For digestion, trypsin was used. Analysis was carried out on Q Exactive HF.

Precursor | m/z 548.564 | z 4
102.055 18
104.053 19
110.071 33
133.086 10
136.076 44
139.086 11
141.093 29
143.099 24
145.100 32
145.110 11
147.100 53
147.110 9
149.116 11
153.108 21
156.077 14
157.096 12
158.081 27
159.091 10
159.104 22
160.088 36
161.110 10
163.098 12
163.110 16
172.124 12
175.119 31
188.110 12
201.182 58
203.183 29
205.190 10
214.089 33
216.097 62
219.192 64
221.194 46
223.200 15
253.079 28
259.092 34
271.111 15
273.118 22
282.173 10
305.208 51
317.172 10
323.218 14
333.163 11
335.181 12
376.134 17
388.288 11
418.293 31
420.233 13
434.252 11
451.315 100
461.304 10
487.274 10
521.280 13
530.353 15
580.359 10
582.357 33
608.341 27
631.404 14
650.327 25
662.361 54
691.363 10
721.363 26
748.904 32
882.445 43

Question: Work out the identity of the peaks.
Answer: {"y1": 451.315, "y2": 582.357, "b2": 521.280, "b3": 650.327, "b4": 721.363, "b8²⁺": 748.904, "immonium E": 102.055, "immonium M": 104.053}

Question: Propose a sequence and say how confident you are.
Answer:
- [+304.2054]-SEEALK[+304.2054]DDIMK[+304.2054] (prob. 99%)